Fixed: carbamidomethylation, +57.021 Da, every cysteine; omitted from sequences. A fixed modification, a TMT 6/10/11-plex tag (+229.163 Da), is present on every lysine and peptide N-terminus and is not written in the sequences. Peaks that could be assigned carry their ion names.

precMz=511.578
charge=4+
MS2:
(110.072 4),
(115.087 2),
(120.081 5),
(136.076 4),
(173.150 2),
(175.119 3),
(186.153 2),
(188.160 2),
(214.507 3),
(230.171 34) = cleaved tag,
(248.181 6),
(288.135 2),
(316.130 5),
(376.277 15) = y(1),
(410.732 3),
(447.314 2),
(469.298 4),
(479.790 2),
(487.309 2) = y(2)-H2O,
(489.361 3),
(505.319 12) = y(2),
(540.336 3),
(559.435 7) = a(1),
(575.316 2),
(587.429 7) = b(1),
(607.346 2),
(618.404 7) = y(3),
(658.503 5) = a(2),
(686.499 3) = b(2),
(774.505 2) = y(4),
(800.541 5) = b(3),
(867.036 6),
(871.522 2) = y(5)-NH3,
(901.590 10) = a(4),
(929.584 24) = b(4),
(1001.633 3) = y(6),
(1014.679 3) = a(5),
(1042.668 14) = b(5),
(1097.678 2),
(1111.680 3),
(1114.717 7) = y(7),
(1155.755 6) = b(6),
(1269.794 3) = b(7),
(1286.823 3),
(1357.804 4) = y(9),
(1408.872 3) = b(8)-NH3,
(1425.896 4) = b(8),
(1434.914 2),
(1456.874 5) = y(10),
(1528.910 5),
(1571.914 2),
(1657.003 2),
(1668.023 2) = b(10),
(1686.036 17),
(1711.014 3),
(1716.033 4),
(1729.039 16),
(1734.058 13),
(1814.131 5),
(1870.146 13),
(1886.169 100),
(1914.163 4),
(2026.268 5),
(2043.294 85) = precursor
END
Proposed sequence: KVNEILNRLEK (near certain, 99%)
Modified residues: only the fixed ones; Calculated monoisotopic mass: 2042.2820 Da; Bonds covered: 10 of 10; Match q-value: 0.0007; From protein: Coiled-coil domain-containing protein 25 (CCDC25, Q86WR0); Taxon: Homo sapiens; Measured neutral mass: 2042.283 Da; Stretches of unproven order: none

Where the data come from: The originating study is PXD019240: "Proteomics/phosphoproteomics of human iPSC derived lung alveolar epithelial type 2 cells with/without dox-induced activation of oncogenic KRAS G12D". Origin (species): Homo sapiens. The sample: strain: iPSC line with NKX2-1 GFP and SFTPC tdTomato reporters; material: iPSC-derived alveolar epithelial type 2 cells; genotype: doxycycline-inducible KRAS G12D in AAVS1; extract: whole proteome; tmt mix: doxycycline vs vehicle. The digesting enzyme was trypsin. MS/MS acquired on Q Exactive HF-X. Charge deconvolution was applied to those fragments whose charge was readable.